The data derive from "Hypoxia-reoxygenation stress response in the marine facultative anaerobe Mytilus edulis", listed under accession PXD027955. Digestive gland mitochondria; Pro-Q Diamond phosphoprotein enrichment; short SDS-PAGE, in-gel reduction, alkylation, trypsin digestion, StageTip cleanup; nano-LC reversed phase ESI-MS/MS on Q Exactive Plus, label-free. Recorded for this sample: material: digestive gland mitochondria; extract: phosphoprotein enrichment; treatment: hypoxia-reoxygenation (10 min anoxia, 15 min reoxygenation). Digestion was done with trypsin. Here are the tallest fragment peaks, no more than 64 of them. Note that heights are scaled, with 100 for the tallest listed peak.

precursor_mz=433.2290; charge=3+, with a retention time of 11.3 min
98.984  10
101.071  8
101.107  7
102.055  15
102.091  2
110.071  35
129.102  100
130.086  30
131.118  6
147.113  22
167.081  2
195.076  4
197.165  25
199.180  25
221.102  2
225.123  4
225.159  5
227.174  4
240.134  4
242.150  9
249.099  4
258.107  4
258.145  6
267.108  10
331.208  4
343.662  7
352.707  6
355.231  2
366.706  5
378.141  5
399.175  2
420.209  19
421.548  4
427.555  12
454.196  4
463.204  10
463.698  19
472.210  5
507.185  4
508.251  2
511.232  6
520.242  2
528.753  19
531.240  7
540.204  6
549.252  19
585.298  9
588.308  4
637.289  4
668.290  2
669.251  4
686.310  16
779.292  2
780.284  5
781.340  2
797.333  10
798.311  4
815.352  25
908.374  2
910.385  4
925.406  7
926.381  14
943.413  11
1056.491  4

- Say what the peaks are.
  y1 +K: 147.113
y4 +SGE: 420.209
y5 +E: 549.252
y6 +H: 686.310
y6²⁺: 343.662
y7 +E: 815.352
y8 +Q: 943.413
y8²⁺: 472.210
y9 +I: 1056.491
y9²⁺: 528.753
y10²⁺ +I: 585.298
y1-H2O: 129.102
y1-NH3: 130.086
y2-H2O: 258.145
y5-H2O: 531.240
y7-H2O²⁺: 399.175
y8-H2O: 925.406
y8-NH3: 926.381
y8-H2O²⁺: 463.204
y8-NH3²⁺: 463.698
y9-NH3²⁺: 520.242
b2-NH3: 225.159
b6-NH3²⁺: 366.706
a1: 101.107
precursor-NH3³⁺: 427.555
II-CO internal: 199.180
II internal: 227.174
IQ internal: 242.150
EH-H2O internal: 249.099
QE internal: 258.107
EH internal: 267.108
IIQ internal: 355.231
IQEH internal: 508.251
imm Q: 101.071
imm E: 102.055
imm H: 110.071

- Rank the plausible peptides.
  1) KIIQEHESGEK, firm

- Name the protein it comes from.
  ERF3 (MEDL_60514, A0A8S3URJ0), residues 146 to 156.

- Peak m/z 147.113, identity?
  What appears at m/z 147.113 is y1, namely the last residue (K), charge 1+.

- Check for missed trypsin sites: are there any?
  Missed cleavages: 1; C-terminal to K1.

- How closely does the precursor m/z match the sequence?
  -1.7 ppm, based on a calculated m/z of 433.2297.